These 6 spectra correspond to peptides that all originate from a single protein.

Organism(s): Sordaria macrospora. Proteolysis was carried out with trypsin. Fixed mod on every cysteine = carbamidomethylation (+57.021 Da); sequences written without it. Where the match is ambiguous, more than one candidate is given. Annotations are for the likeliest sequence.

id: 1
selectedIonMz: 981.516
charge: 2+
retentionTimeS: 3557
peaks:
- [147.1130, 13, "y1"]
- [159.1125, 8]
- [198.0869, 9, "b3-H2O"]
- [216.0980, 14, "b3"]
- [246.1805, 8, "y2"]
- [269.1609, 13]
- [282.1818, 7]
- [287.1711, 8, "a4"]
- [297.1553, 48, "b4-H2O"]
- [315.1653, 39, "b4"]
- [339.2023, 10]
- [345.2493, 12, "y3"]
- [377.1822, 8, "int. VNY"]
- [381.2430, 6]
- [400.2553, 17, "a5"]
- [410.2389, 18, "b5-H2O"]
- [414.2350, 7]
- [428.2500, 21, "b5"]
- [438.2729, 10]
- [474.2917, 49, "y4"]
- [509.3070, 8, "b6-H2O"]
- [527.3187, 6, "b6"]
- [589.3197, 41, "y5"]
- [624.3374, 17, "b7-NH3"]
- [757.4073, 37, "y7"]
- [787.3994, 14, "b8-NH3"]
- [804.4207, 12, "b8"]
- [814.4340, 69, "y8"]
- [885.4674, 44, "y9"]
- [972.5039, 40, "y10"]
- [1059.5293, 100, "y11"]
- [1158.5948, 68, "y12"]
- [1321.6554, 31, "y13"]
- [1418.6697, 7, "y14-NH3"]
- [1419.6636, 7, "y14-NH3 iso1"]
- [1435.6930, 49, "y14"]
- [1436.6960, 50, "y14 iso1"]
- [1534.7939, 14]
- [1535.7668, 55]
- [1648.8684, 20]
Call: GASVIVNYVSSAGPAN(deam)EVVK [0.99]

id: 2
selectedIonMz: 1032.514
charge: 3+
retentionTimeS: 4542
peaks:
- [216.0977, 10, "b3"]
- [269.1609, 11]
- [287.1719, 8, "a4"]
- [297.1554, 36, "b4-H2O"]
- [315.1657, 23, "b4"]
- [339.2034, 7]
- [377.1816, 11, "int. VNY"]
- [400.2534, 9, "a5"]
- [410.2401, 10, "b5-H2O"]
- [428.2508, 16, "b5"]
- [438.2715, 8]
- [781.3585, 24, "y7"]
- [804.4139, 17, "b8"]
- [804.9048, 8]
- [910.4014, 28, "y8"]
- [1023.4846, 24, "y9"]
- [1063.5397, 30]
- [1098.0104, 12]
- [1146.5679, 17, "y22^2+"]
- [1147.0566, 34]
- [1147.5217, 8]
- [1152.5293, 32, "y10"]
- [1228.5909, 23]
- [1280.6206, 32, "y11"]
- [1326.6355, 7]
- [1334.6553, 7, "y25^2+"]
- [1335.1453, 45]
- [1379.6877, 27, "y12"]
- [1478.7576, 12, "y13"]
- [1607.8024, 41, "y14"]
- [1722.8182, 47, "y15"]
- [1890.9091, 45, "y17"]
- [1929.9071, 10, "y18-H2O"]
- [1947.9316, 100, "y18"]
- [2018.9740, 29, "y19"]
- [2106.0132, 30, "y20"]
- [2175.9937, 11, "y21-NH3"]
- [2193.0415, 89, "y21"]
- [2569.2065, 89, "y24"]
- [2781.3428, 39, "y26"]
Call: GASVIVNYVSSAGPAN(deam)EVVKEIESYNNGAR [0.95]

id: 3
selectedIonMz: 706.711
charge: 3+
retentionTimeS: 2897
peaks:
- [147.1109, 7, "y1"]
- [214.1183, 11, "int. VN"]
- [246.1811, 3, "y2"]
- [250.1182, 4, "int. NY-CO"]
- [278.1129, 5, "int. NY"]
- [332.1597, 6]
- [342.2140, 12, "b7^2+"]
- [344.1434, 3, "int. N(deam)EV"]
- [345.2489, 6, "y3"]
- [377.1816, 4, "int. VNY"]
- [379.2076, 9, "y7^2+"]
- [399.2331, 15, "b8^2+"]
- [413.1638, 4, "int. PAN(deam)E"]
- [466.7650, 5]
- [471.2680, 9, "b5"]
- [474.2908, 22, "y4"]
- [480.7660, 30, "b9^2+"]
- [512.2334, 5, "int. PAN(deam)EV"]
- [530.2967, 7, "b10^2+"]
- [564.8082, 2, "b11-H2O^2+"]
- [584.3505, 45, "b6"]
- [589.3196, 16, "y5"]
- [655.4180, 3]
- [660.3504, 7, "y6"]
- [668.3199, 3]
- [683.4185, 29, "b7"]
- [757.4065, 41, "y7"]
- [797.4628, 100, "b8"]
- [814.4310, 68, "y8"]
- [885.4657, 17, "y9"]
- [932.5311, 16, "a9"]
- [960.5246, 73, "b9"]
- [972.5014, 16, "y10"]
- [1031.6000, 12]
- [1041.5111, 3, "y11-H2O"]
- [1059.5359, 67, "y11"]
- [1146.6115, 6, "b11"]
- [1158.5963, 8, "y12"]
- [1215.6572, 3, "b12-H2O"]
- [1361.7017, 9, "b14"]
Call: RGASVIVNYVSSAGPAN(deam)EVVK [0.99]

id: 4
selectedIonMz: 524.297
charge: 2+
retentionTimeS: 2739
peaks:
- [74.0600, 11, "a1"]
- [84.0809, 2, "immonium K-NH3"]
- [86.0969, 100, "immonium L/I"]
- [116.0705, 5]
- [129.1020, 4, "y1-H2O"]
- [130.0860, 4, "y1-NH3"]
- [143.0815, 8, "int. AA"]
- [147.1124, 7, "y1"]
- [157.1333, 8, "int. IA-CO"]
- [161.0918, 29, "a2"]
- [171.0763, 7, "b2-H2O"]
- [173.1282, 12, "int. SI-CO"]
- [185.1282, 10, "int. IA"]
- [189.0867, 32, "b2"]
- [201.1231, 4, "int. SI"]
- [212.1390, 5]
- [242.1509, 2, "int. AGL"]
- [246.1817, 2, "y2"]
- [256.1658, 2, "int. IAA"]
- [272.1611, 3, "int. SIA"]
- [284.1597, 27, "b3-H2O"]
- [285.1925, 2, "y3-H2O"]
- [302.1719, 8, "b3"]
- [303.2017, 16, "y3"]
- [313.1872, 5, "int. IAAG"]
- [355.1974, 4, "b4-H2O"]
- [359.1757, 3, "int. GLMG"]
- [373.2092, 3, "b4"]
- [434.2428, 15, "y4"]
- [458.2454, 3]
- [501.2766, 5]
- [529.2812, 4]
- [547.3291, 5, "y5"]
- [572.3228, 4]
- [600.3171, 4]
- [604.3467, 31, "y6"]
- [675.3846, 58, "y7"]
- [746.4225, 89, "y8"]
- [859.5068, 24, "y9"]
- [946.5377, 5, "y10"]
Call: TSIAAGLMGVK [0.99]

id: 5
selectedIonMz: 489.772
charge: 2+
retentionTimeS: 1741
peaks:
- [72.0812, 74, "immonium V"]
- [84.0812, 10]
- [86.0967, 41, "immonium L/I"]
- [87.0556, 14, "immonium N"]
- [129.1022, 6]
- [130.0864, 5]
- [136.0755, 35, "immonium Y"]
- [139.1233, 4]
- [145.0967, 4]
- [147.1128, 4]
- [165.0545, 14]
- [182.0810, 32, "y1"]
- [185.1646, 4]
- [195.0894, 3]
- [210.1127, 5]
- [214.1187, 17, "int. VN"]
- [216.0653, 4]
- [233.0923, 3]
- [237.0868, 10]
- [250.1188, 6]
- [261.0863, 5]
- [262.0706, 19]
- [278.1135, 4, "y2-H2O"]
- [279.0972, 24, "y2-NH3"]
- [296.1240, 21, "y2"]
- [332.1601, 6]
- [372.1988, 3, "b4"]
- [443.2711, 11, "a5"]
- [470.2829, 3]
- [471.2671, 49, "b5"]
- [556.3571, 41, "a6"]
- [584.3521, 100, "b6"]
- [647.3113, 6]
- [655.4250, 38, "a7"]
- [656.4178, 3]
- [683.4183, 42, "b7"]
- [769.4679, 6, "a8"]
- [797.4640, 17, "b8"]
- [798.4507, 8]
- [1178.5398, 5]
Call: RGASVIVNY [0.99]

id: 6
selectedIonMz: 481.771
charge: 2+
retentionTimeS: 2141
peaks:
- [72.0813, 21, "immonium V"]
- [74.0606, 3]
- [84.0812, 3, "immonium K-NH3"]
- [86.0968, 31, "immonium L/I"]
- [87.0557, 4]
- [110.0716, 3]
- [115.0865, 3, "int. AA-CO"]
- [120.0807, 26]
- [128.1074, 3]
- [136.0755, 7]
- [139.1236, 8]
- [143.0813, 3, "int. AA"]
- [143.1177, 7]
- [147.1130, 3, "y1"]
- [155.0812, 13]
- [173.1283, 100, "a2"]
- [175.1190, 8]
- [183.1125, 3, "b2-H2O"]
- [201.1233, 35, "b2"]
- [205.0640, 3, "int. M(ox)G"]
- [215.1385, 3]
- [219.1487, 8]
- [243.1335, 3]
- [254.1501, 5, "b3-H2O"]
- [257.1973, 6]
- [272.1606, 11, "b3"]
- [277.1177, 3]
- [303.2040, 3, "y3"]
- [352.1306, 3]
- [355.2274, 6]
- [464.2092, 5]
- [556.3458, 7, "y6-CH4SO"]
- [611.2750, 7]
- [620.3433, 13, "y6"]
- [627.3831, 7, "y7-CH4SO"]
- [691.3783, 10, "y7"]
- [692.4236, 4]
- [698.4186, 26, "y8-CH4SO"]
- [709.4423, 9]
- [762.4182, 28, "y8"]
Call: SIAAGLM(ox)GVK [0.99]

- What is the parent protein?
  Putative tetrahydroxynaphthalene reductase (teh, A7DWM4).

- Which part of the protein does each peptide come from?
  RGASVIVNY (35-43), RGASVIVNYVSSAGPANEVVK (35-55), GASVIVNYVSSAGPANEVVK (36-55), GASVIVNYVSSAGPANEVVKEIESYNNGAR (36-65), TSIAAGLMGVK (148-158), SIAAGLMGVK (149-158).

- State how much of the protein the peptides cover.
  covered=42; length=268 residues; coverage=16%